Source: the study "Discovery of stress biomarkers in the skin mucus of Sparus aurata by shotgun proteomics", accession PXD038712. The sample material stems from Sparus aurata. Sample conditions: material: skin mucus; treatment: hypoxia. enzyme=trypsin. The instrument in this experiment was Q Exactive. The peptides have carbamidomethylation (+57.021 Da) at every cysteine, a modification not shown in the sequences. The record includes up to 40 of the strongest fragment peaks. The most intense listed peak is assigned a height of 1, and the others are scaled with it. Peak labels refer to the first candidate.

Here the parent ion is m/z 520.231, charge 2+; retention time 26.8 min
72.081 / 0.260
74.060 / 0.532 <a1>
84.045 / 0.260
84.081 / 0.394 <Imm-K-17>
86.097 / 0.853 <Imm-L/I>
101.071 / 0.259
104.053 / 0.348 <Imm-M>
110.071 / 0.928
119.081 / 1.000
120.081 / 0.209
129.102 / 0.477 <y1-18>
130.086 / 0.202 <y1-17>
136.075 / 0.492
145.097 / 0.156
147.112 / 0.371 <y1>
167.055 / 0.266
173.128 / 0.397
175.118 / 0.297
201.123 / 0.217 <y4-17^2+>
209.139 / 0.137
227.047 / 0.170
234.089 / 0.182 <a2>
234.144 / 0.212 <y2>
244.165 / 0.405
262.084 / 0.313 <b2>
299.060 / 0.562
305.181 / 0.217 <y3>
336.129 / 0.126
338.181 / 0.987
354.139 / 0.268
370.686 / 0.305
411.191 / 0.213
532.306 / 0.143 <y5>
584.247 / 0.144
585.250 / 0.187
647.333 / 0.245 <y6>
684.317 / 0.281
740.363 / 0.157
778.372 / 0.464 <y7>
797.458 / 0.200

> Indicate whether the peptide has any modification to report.
No, there is none to report.

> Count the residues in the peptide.
Number of residues: 9.

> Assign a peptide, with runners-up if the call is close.
TCMDNLASK
How sure: confident
Other possibilities: -

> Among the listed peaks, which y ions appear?
y1, y2, y3, y5, y6 and y7.

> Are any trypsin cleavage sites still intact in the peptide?
Zero.

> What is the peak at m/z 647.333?
m/z 647.333 is assigned as y6, that is, the last 6 residues (DNLASK), charge 1+.

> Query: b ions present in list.
b2.